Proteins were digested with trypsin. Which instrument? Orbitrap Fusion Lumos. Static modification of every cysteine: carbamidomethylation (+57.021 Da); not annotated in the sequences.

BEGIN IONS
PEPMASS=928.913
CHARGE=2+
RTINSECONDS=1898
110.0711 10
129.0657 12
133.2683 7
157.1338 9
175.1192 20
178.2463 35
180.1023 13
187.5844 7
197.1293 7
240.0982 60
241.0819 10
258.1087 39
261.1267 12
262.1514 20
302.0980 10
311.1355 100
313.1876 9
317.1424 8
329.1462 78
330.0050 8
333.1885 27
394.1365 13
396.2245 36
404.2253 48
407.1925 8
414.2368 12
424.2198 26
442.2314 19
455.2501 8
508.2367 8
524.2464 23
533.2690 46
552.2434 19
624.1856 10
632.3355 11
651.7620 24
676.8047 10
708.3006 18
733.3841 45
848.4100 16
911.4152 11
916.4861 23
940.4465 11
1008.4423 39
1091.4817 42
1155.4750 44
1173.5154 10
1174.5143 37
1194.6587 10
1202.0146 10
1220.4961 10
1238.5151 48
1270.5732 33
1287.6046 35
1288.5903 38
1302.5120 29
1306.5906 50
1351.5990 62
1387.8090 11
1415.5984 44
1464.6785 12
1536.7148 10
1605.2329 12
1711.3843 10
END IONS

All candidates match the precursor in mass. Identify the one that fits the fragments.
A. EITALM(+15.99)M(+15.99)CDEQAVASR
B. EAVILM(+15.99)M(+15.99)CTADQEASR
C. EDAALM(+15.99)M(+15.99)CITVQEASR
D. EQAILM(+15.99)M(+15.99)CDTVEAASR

(D)

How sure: very high, 99%
Fragment assignments: 175.1192 -> y1; 240.0982 -> b2-H2O; 241.0819 -> b2-NH3; 258.1087 -> b2; 261.1267 -> int LM(+15.99); 262.1514 -> y2; 311.1355 -> b3-H2O; 313.1876 -> int QAI; 329.1462 -> b3; 333.1885 -> y3; 404.2253 -> y4; 414.2368 -> a4; 424.2198 -> b4-H2O; 442.2314 -> b4; 533.2690 -> y5; 632.3355 -> y6; 651.7620 -> y11²⁺; 708.3006 -> y12²⁺; 733.3841 -> y7; 848.4100 -> y8; 1008.4423 -> y9; 1091.4817 -> y10-CH4SO; 1155.4750 -> y10; 1238.5151 -> y11-CH4SO; 1302.5120 -> y11; 1351.5990 -> y12-CH4SO; 1415.5984 -> y12; 1464.6785 -> y13-CH4SO